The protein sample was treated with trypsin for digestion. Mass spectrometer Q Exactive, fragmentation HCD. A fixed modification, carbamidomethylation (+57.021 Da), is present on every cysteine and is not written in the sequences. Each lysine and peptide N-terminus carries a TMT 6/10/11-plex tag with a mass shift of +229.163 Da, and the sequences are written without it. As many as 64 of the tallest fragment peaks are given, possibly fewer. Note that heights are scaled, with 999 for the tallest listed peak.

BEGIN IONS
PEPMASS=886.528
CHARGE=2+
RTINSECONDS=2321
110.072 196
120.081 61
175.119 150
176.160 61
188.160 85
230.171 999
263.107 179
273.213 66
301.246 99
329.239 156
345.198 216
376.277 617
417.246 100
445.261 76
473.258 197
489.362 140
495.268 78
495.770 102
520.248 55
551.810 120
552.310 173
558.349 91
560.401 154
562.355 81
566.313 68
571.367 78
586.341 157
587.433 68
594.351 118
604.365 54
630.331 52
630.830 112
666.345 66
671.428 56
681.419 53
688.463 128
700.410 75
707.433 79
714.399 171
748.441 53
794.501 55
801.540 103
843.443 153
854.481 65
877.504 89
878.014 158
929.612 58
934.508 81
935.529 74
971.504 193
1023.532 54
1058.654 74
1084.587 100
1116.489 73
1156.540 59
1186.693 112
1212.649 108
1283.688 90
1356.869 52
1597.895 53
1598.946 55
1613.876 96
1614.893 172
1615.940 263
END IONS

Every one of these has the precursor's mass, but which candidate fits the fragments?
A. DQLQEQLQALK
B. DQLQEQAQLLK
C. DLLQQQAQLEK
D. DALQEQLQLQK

Selected: A, DQLQEQLQALK. Matched b and y ions: 17 for A, 13 for B, 3 for C and 2 for D.

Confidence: fairly high, 90%
Interpreted peaks:
- 376.277: y1
- 489.362: y2
- 560.401: y3
- 688.463: y4
- 801.540: y5
- 929.612: y6
- 1058.654: y7
- 1186.693: y8
- 345.198: b1
- 473.258: b2
- 586.341: b3
- 714.399: b4
- 843.443: b5
- 971.504: b6
- 1084.587: b7
- 1212.649: b8
- 1283.688: b9
- 671.428: y4-NH3
- 445.261: a2
- 558.349: a3
- 877.504: precursor-H2O++
- 878.014: precursor-NH3++
- 230.171: intact tag